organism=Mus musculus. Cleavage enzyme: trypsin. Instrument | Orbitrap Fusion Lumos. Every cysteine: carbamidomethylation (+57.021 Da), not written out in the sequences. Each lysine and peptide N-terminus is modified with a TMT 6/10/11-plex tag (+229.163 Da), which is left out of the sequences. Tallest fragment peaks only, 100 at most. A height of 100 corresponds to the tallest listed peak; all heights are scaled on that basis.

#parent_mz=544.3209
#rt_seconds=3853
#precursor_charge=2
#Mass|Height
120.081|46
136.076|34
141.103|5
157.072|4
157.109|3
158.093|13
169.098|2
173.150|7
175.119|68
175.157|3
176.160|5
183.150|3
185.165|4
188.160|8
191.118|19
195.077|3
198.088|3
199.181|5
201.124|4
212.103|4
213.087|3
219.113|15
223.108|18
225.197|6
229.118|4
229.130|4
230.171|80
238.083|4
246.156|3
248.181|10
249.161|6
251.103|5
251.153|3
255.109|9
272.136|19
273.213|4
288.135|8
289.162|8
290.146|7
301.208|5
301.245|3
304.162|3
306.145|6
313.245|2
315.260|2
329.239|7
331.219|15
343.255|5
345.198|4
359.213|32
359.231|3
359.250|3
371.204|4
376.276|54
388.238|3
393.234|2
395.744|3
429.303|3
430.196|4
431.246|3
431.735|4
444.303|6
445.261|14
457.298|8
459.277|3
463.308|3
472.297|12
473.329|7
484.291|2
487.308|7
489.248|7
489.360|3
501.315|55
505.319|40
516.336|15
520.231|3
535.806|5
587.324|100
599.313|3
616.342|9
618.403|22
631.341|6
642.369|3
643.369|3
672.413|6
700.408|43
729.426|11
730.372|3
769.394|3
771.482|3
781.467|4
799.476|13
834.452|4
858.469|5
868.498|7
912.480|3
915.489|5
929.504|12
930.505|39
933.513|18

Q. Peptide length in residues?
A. It contains 7 residues.

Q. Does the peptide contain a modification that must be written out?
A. No, there is none to report.

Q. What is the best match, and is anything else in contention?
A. EIDLVNR, 0.99

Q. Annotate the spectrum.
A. y(1) = 175.119; y(2) = 289.162; y(4) = 501.315; y(5) = 616.342; y(6) = 729.426; b(1) = 359.213; b(2) = 472.297; b(3) = 587.324; b(4) = 700.408; b(5) = 799.476; y(1)-18 = 157.109; y(1)-17 = 158.093; y(2)-17 = 272.136; y(3)-17 = 371.204; y(4)-17 = 484.291; y(5)-17 = 599.313; b(5)-18 = 781.467; a(1) = 331.219; a(2) = 444.303; a(4) = 672.413; a(5) = 771.482; precursor-17^2+ = 535.806; whole tag = 230.171